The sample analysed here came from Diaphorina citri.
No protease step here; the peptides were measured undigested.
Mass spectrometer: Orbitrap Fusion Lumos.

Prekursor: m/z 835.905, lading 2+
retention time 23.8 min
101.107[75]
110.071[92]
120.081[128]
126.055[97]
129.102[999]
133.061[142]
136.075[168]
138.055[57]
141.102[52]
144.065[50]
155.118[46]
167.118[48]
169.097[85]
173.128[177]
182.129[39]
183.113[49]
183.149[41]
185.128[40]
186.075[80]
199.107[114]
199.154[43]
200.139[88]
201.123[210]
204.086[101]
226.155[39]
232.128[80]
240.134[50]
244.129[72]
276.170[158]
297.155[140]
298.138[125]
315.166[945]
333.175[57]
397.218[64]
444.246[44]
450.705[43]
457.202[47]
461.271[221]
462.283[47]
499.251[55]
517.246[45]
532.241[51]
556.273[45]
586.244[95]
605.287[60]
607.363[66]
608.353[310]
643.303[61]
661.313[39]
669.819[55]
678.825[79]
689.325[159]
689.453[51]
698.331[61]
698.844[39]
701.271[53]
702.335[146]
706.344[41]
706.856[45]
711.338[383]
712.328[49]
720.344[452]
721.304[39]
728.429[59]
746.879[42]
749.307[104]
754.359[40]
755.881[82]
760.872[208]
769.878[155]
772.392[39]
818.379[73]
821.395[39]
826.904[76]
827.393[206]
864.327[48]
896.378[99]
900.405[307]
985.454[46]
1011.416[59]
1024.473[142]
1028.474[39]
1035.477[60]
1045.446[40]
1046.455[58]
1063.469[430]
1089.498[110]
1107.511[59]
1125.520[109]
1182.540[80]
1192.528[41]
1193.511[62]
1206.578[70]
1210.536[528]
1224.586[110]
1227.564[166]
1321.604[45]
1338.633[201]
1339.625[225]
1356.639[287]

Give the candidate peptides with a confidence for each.
KADPSGSQEYFKTVN, 0.99

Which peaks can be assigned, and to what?
mz,ion
101.107,a1
120.081,imm F
133.061,y1
136.075,imm Y
173.128,TV-28 internal
182.129,b2-18
183.113,b2-17
200.139,b2
201.123,TV internal
232.128,y2
276.170,FK internal
297.155,b3-18
298.138,b3-17
315.166,b3
333.175,y3
444.246,y4-17
450.705,b9^2+
457.202,PSGSQ internal
461.271,y4
499.251,b5
532.241,b10^2+
556.273,b6
586.244,PSGSQE internal
643.303,b7
669.819,b12^2+
678.825,y12^2+
711.338,b13-18^2+
720.344,b13^2+
760.872,b14-18^2+
769.878,b14^2+
826.904,precursor-18^2+
827.393,precursor-17^2+
900.405,b9
1035.477,a10
1063.469,b10
1182.540,a11
1192.528,b11-18
1193.511,b11-17
1210.536,b11
1321.604,b12-17
1338.633,b12
1339.625,y12-17
1356.639,y12